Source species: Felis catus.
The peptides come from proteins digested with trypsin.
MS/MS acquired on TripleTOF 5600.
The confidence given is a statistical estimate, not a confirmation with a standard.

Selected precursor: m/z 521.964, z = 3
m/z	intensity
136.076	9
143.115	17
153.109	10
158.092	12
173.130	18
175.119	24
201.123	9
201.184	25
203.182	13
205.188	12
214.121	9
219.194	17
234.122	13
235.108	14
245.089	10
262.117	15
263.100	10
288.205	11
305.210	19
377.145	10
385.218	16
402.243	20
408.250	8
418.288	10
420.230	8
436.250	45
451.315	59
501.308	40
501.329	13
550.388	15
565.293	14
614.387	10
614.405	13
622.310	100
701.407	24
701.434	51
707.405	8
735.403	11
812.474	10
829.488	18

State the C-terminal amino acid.
R, arginine.

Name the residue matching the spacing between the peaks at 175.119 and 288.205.
The distance between the peaks is 113.086, which fits the residue mass of leucine or isoleucine (L/I), 113.084.

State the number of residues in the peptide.
Its length is 11 residues.

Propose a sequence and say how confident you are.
{"[+304.2054]-MEGLQSLVNLR": "very high"}

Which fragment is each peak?
| m/z | ion |
|---|---|
| 158.092 | y1-NH3 |
| 173.130 | internal SL-CO |
| 175.119 | y1 |
| 201.123 | internal SL |
| 288.205 | y2 |
| 305.210 | whole tag |
| 385.218 | y3-NH3 |
| 402.243 | y3 |
| 408.250 | a1 |
| 436.250 | b1 |
| 501.308 | y4 |
| 565.293 | b2 |
| 614.405 | y5 |
| 622.310 | b3 |
| 701.434 | y6 |
| 707.405 | a4 |
| 735.403 | b4 |
| 812.474 | y7-NH3 |
| 829.488 | y7 |

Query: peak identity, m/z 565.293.
You are looking at b2 at m/z 565.293, which corresponds to the first 2 residues (ME), charge 1+.

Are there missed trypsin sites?
Zero missed sites.

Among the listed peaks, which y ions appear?
y1, y2, y3, y4, y5, y6 and y7.